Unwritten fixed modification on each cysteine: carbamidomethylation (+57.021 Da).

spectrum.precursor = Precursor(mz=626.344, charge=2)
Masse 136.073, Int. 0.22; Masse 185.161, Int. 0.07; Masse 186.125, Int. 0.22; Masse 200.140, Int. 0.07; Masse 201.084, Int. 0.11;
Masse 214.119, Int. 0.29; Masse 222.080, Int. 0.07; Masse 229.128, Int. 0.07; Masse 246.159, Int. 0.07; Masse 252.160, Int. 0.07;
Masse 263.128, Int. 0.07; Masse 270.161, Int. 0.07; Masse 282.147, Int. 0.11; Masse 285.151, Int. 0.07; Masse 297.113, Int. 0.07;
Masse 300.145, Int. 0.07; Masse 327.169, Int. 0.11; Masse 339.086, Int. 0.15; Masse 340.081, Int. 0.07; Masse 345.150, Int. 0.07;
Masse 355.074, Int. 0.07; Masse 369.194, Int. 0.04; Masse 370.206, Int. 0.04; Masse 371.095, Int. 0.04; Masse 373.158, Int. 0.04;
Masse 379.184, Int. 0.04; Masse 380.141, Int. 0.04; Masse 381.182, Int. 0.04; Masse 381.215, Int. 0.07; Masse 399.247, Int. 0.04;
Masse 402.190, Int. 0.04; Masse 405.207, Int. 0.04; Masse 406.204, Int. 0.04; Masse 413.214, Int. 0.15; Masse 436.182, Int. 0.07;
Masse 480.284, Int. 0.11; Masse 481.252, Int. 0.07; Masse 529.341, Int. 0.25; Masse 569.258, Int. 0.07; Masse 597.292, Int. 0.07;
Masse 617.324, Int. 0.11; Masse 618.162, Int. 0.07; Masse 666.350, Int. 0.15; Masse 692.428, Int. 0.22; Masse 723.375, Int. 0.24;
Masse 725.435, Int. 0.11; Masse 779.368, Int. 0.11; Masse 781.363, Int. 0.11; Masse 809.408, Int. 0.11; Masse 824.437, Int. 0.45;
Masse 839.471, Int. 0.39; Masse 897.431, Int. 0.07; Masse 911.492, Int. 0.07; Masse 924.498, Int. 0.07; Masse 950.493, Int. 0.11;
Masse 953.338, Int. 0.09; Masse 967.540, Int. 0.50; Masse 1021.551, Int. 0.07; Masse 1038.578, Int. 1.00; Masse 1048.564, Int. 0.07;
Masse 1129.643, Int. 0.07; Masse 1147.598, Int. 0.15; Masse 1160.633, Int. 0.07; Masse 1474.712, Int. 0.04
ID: NVAQFYGLLAR
Match probability: 0.99
Calculated monoisotopic mass: 1250.6772 Da
Matched intensity: 40%
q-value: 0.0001
Neutral mass: 1250.673 Da
Order not shown by the fragments: N1-V2, F5-Y6, G7-L9, A10-R11
Fragment assignments: 186.125 (a2); 214.119 (b2); 229.128 (y2-NH3); 246.159 (y2); 285.151 (b3); 413.214 (b4); 529.341 (y5); 839.471 (y7); 950.493 (y8-NH3); 967.540 (y8); 1021.551 (y9-NH3); 1038.578 (y9)

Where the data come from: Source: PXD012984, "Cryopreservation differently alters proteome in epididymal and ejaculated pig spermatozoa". Taxonomy: Sus scrofa domesticus. Conditions of this sample: material: spermatozoa. Protease used: trypsin. For these measurements the instrument was TripleTOF 5600.